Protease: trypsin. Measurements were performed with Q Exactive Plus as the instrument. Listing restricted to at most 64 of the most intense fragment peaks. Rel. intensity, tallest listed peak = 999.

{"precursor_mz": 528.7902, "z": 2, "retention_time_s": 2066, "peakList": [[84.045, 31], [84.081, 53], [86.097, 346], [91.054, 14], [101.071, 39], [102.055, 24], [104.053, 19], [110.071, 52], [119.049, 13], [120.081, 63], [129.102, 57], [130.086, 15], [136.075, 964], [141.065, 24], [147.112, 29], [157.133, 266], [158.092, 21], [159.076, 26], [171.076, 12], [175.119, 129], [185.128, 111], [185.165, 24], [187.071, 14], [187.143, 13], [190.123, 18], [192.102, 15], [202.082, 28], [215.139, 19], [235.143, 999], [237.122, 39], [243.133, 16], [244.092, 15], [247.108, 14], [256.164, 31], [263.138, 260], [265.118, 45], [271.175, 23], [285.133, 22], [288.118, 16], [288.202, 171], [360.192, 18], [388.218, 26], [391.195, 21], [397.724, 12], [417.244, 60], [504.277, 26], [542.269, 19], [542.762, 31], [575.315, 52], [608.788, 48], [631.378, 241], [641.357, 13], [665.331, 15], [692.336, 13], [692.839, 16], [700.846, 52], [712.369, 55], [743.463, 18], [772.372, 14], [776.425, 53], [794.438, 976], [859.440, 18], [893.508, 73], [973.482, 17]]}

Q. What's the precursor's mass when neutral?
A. Neutral mass: 1055.566 Da; formula: (m/z − 1.00728) × 2.

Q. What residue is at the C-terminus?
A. Arginine (R).

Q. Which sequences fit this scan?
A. {"YVYTIELR": 0.99}

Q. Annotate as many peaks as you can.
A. E-H2O immonium = 84.045 | L/I immonium = 86.097 | E immonium = 102.055 | Y immonium = 136.075 | y1-NH3 = 158.092 | y1 = 175.119 | TI-CO internal = 187.143 | TI internal = 215.139 | a2 = 235.143 | YT-CO internal = 237.122 | IE internal = 243.133 | YT-H2O internal = 247.108 | b2 = 263.138 | YT internal = 265.118 | y2-NH3 = 271.175 | y2 = 288.202 | y6^2 = 397.724 | y3 = 417.244 | y5 = 631.378 | y6-H2O = 776.425 | y6 = 794.438 | y7 = 893.508